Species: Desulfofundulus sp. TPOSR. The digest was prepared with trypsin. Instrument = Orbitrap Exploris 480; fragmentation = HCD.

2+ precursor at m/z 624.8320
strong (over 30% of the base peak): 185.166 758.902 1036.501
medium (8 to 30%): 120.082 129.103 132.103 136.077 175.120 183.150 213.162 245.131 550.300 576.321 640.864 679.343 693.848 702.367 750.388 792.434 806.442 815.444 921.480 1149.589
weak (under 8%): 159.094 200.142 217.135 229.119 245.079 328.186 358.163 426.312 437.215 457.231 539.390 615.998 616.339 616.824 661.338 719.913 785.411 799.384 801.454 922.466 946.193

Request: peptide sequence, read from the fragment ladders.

Neutral precursor mass: 1247.649 Da, from m/z 624.8320 at charge 2+.

The y ladder begins at 19.018 (water plus a proton) and is read from the C-terminus:
y1 175.120: +156.102 = R
y3 437.215: +262.095 = a gap, perhaps D + F, or M + M
y4 550.300: +113.085 = L/I
y5 679.343: +129.043 = E
y6 792.434: +113.091 = L/I
y7 921.480: +129.046 = E
y8 1036.501: +115.021 = D
y9 1149.589: +113.088 = L/I
Between the last y ion and the whole peptide (MH+): 99.07 = V

Series: b; read from: N-terminus; start: a proton (1.007):
b2 213.162: +212.155 = a gap, perhaps L/I + V
b3 328.186: +115.024 = D
b4 457.231: +129.045 = E

Result: VLDELEL<gap 262.095>R, incomplete where a mass is shown. L is written for L/I.

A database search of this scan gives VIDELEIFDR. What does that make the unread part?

FD weighs 262.095, for the gap of 262.095.
Calculated mass 1247.640 Da; observed 1247.649 Da.

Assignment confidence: confident, 99%
Annotated peaks: immonium F at 120.082; y1 at 175.120; a2 at 185.166; b2 at 213.162; internal ID at 229.119; internal DE at 245.079; b3 at 328.186; internal IDE at 358.163; y3 at 437.215; b4 at 457.231; y4 at 550.300; y5-H2O at 661.338; y5 at 679.343; y6 at 792.434; y7 at 921.480; y8 at 1036.501; y9 at 1149.589